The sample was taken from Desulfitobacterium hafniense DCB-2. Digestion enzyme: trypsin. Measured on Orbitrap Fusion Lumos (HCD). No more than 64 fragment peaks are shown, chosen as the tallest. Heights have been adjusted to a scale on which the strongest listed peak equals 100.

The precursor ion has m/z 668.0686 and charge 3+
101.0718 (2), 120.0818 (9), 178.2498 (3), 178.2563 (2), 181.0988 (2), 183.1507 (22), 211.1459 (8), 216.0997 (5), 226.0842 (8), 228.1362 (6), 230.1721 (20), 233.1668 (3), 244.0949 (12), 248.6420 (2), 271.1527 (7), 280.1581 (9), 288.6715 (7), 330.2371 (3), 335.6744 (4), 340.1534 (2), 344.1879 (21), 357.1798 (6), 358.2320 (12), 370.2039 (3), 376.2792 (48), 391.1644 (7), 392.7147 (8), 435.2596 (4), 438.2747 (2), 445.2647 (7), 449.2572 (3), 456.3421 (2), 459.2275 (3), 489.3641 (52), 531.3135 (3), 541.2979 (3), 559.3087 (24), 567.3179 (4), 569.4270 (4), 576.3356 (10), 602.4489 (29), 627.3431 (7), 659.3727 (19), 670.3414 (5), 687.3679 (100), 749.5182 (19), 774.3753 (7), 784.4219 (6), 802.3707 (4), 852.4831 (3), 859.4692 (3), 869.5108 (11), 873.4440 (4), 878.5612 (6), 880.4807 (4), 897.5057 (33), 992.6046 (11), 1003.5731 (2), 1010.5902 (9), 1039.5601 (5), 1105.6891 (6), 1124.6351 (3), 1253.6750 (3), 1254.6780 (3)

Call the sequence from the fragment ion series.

The neutral mass calculated from the precursor m/z 668.0686 and charge 3+ is 2001.184 Da.

y series, reading in from the C-terminus, initial value water plus a proton (19.018):
y1 376.2792: +357.2614 = K(+229.16)
y2 489.3641: +113.0849 = L/I
y3 602.4489: +113.0848 = L/I
y4 749.5182: +147.0693 = F
y5 878.5612: +129.0430 = E
y6 992.6046: +114.0434 = N
y7 1105.6891: +113.0845 = L/I
Intact peptide (MH+) less the final y ion: 896.50 = a stretch of undetermined residues

b series from the N-terminal end, starting value H+ (1.007):
b1 358.2320: +357.2247 = Q with the terminal +229.16
b2 445.2647: +87.0327 = S
b3 559.3087: +114.0440 = N
b4 687.3679: +128.0592 = Q
b5 784.4219: +97.0540 = P
b6 897.5057: +113.0838 = L/I
b7 1010.5902: +113.0845 = L/I
b8 1124.6351: +114.0449 = N
b9 1253.6750: +129.0399 = E

The matching peptide is (+229.16)-QSNQPIINEFLLK(+229.16); 2001.166 Da is its calculated mass. Telling L from I takes more than these masses.

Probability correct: 0.99
Ions assigned: immonium Q = 101.0718, immonium F = 120.0818, internal PI-CO = 183.1507, internal PI = 211.1459, internal NE-CO = 216.0997, internal NE-H2O = 226.0842, internal IN = 228.1362, cleaved tag = 230.1721, internal NE = 244.0949, a1+ = 330.2371, internal INE = 357.1798, b1+ = 358.2320, y1+ = 376.2792, internal NEF = 391.1644, internal PIIN = 438.2747, b2+ = 445.2647, y2+ = 489.3641, a3+ = 531.3135, b3-H2O+ = 541.2979, b3+ = 559.3087, internal PIINE = 567.3179, y3+ = 602.4489, a4+ = 659.3727, b4-NH3+ = 670.3414, b4+ = 687.3679, y4+ = 749.5182, b5+ = 784.4219, a6+ = 869.5108, y5+ = 878.5612, b6-NH3+ = 880.4807, b6+ = 897.5057, y6+ = 992.6046, b7+ = 1010.5902, y7+ = 1105.6891, b8+ = 1124.6351, b9+ = 1253.6750, b9+ iso1 = 1254.6780